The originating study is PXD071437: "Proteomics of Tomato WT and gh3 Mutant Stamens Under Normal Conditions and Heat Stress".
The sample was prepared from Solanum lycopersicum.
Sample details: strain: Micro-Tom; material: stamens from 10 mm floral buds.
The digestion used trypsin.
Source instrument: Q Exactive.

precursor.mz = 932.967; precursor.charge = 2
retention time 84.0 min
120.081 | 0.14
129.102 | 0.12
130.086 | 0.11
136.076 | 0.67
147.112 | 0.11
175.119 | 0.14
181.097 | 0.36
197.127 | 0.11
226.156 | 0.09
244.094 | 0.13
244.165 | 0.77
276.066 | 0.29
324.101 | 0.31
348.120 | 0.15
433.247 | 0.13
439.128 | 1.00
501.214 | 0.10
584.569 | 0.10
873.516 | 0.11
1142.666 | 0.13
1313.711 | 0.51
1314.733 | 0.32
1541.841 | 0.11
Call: YC(cam)DIGGGPATFIQAAVPK
Probability: 90%
Other candidates: none
Mods: carbamidomethylation on C2
Calculated mass: 1863.9189 Da
Intensity explained: 78%
Backbone bonds with an ion: 7 of 17
Observed mass: 1863.919 Da
Order not fixed by the main ion series: Y1-C2, P8-T10, F11-V16
Annotation:
120.081 | 0.14 (Imm-F)
129.102 | 0.12 (y(1)-H2O)
130.086 | 0.11 (y(1)-NH3)
136.076 | 0.67 (Imm-Y)
147.112 | 0.11 (y(1))
175.119 | 0.14 (unknown)
181.097 | 0.36 (unknown)
197.127 | 0.11 (int(VP))
226.156 | 0.09 (y(2)-H2O)
244.094 | 0.13 (unknown)
244.165 | 0.77 (y(2))
276.066 | 0.29 (int(C(cam)D))
324.101 | 0.31 (b(2))
348.120 | 0.15 (unknown)
433.247 | 0.13 (int(ATFI))
439.128 | 1.00 (b(3))
501.214 | 0.10 (unknown)
584.569 | 0.10 (unknown)
873.516 | 0.11 (y(8))
1142.666 | 0.13 (y(11))
1313.711 | 0.51 (y(14))
1314.733 | 0.32 (unknown)
1541.841 | 0.11 (y(16))